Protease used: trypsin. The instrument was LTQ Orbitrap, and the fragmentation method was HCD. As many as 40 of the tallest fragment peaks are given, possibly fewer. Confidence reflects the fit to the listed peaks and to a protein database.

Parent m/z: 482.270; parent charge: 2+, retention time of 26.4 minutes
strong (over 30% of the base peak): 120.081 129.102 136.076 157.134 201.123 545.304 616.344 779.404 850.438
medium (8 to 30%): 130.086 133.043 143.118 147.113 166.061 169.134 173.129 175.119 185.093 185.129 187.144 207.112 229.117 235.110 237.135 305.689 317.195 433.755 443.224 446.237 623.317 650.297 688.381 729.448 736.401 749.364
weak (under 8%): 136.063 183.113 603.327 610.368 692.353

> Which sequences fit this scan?
IAYAVEAAR
How sure: 99%

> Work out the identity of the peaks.
- imm(Y), 136.08
- a2, 157.13
- y1, 175.12
- b2, 185.13
- internal VE-28, 201.12
- internal AY-28, 207.11
- internal VE, 229.12
- internal AY, 235.11
- y3, 317.20
- y4, 446.24
- y5, 545.30
- y6, 616.34
- y7, 779.40
- y8, 850.44